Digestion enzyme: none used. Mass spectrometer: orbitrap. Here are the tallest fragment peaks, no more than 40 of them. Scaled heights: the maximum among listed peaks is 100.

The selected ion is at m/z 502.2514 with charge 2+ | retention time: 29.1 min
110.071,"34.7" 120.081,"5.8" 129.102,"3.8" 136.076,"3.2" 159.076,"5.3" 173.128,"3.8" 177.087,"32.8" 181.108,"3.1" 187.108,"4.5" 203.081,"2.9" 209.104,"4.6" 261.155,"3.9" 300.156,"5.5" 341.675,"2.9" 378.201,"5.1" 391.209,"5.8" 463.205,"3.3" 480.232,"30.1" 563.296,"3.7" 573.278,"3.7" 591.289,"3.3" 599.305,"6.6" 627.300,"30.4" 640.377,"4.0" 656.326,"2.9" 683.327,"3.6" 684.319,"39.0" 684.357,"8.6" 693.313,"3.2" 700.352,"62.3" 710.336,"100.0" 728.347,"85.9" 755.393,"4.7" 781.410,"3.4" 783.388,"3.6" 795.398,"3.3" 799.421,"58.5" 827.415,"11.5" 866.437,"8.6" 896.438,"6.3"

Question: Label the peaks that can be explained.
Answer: y2 +SA at 177.087, y7 at 795.398, y8 +A at 866.437, b2 +HA at 209.104, b4 +RD at 480.232, b5 +F at 627.300, b6 +T at 728.347, b7 +V at 827.415, y2-H2O at 159.076, b4-NH3 at 463.205, b6-H2O at 710.336, b8-H2O at 896.438, a2 at 181.108, a5 at 599.305, a6 at 700.352, a7 at 799.421, int. VS at 187.108, imm. H at 110.071, imm. F at 120.081

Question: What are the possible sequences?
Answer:
#1 HARDFTVSA (99%)

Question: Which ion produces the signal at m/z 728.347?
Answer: m/z 728.347 = b6; the first 6 residues (HARDFT), charge 1+.

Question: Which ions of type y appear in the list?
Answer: y2, y7 and y8.

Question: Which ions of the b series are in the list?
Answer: b2, b4, b5, b6 and b7.